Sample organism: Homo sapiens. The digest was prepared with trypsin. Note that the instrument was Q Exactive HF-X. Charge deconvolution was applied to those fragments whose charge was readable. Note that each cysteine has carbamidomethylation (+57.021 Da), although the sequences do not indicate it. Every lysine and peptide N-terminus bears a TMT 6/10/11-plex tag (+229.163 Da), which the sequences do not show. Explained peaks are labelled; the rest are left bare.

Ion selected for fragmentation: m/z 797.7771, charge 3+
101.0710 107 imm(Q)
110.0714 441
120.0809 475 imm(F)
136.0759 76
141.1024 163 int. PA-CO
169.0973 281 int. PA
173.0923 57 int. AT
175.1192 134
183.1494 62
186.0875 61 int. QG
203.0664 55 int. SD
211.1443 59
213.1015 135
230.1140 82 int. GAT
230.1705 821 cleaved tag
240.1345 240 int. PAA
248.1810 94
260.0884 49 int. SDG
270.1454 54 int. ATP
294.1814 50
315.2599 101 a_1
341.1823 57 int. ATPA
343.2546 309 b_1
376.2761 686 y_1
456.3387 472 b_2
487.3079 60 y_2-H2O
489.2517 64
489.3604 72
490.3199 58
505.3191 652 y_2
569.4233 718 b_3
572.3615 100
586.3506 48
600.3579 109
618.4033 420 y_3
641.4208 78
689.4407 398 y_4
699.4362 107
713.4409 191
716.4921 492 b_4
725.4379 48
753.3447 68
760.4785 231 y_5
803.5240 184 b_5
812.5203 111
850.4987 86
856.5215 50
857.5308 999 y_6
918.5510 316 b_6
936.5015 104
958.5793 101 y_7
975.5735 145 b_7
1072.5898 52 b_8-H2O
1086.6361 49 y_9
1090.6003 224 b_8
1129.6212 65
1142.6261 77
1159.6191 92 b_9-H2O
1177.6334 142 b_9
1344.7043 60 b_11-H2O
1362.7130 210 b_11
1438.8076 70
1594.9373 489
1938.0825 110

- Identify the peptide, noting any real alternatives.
  LLLFSDGN(+0.98)SQGATPAAIEK
Posterior probability: 0.99

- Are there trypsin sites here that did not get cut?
  No missed sites.